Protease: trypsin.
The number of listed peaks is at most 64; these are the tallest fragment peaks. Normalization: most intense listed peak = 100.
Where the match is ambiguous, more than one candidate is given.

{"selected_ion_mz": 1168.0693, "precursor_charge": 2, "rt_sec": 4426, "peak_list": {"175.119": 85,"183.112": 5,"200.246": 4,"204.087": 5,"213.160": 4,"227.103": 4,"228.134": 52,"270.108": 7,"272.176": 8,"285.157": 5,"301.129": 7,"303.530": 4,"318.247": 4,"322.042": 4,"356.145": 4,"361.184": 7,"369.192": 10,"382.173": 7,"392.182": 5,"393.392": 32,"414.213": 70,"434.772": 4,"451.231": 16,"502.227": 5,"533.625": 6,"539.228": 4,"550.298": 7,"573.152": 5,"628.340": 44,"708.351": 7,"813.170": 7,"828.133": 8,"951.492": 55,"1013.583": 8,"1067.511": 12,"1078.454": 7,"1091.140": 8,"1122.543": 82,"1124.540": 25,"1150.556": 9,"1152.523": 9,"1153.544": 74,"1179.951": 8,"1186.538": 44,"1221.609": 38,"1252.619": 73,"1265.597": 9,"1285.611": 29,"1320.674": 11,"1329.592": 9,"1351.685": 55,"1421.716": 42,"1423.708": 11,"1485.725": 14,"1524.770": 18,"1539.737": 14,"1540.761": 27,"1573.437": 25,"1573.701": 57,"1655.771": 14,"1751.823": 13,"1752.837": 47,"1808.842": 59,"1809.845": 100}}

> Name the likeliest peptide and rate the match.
{"INWLGPDGMVVSDSSNIVFER": 0.99}

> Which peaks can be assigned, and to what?
| m/z | ion |
|---|---|
| 175.119 | y1 +R |
| 451.231 | y3 +FE |
| 550.298 | y4 +V |
| 951.492 | y8 |
| 1153.544 | y10 +SD |
| 1252.619 | y11 +V |
| 1351.685 | y12 +V |
| 1539.737 | y14 +GM |
| 1751.823 | y16 +PD |
| 1808.842 | y17 +G |
| 228.134 | b2 +IN |
| 414.213 | b3 +W |
| 270.108 | int GPD |
| 1809.845 | y17 isotope |

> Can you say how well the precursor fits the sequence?
The mass error is -3.2 ppm, as the calculated m/z is 1168.0730.

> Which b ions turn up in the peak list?
b2 and b3.

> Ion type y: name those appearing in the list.
y1, y3, y4, y8, y10, y11, y12, y14, y16 and y17.